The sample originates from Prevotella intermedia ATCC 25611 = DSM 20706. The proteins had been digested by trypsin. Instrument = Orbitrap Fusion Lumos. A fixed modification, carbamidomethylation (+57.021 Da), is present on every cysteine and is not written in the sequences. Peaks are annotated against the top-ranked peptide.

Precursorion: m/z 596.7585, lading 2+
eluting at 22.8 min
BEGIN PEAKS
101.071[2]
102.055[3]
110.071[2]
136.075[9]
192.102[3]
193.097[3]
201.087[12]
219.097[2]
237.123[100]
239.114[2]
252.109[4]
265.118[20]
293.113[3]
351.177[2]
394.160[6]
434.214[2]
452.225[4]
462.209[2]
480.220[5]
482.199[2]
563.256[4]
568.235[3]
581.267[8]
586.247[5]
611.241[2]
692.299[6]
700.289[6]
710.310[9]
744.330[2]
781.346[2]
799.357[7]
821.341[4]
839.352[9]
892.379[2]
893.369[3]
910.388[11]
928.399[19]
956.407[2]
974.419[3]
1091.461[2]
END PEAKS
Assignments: {"a2": 237.12, "b2": 265.12, "y8": 928.40, "y2-18": 201.09, "y8-18": 910.39, "imm. Y": 136.08, "y7": 799.36, "y6": 700.29, "b3": 394.16, "y5": 586.25, "internal EVNH": 480.22, "internal VNHT": 452.23, "internal NH": 252.11, "b8": 974.42, "internal YE": 293.11, "imm. E": 102.06, "y5-18": 568.24, "y7-18": 781.35, "internal VNH": 351.18, "imm. H": 110.07, "internal NHTE": 482.20, "b8-18": 956.41, "y9": 1091.46, "internal HT": 239.11, "b6": 744.33, "y2": 219.10}
Proposed peptide: TYEVNHTEEA
Confidence in the match: near certain
Modified residues: none; Chemical formula: C50H73N13O21; Precursor error: -1.6 ppm; Backbone bonds with an ion: 7 of 9; Specificity: one end was not made by the enzyme